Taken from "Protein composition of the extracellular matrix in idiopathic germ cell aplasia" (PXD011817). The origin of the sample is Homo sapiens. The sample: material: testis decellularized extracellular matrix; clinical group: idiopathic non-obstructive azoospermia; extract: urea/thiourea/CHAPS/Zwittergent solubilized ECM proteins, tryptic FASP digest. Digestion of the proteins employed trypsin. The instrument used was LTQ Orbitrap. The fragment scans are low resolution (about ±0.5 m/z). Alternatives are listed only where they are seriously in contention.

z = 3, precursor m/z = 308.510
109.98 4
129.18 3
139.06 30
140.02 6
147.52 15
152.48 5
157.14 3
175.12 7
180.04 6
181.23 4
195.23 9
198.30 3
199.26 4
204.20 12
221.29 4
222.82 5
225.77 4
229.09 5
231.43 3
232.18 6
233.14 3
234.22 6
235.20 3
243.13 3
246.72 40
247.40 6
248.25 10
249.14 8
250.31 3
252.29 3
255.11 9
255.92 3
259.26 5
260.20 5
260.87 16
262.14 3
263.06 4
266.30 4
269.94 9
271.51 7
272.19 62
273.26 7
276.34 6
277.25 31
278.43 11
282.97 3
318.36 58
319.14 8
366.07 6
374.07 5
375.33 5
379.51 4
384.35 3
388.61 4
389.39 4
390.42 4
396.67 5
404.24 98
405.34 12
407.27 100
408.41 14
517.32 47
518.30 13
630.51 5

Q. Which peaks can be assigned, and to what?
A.
ion	m/z
a1	129.18
b2++	147.52
y1	175.12
b3++	204.20
b4++	260.87
y2-NH3	272.19
b2-NH3	277.25
b5++	318.36
y3	404.24
y3 iso1	405.34
b3	407.27
b3 iso1	408.41
y4	517.32
y4 iso1	518.30
y5	630.51

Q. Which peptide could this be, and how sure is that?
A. RHIIDNR (98%)

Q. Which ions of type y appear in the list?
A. y1, y3, y4 and y5.

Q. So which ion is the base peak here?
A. Peak m/z 407.27 -> b3: the first 3 residues (RHI), charge 1+.